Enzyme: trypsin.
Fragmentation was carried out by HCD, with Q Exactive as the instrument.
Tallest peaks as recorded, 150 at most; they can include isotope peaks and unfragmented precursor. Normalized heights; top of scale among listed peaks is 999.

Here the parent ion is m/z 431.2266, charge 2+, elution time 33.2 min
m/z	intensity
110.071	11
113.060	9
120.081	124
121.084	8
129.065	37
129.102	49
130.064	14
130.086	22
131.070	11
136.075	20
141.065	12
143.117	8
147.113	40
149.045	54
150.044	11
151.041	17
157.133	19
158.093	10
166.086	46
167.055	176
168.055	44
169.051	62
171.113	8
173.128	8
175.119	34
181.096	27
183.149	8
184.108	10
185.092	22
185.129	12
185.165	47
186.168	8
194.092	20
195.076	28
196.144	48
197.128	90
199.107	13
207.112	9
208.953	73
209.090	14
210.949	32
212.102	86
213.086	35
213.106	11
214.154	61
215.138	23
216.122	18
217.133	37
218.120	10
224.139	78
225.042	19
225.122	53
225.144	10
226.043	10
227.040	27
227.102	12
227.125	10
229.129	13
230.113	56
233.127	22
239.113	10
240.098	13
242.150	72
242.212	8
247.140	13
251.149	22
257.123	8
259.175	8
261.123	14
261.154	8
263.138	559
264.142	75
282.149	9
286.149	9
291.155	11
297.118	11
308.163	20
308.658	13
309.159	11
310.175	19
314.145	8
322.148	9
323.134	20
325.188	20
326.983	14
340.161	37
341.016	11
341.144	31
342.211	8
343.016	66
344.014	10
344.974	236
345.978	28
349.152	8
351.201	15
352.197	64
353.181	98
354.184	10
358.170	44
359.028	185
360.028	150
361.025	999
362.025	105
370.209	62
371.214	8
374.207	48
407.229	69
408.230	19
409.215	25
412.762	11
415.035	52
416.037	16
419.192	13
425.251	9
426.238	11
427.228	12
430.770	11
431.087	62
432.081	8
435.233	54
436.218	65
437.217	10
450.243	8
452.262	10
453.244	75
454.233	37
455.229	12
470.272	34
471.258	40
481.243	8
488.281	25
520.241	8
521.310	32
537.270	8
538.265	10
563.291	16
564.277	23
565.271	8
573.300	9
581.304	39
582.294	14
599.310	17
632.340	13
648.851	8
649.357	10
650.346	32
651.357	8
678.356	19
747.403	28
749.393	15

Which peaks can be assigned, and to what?
166.09 y1 +F
263.14 y2 +P
242.15 b2 +QL
370.21 b3 +Q
471.26 b4 +T
599.31 b5 +Q
224.14 b2-H2O
225.12 b2-NH3
352.20 b3-H2O
353.18 b3-NH3
453.24 b4-H2O
454.23 b4-NH3
581.30 b5-H2O
582.29 b5-NH3
678.36 b6-H2O
214.15 a2
342.21 a3
340.16 QTQ-H2O internal
358.17 QTQ internal
120.08 immonium F
121.08 immonium F isotope
225.14 b2-H2O isotope
264.14 y2 isotope
354.18 b3-NH3 isotope
371.21 b3 isotope

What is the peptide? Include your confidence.
QLQTQPF (0.95)

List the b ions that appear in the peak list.
b2, b3, b4 and b5.

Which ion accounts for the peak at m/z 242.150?
The ion b2 gives the peak at m/z 242.150; it corresponds to the first 2 residues (QL), charge 1+.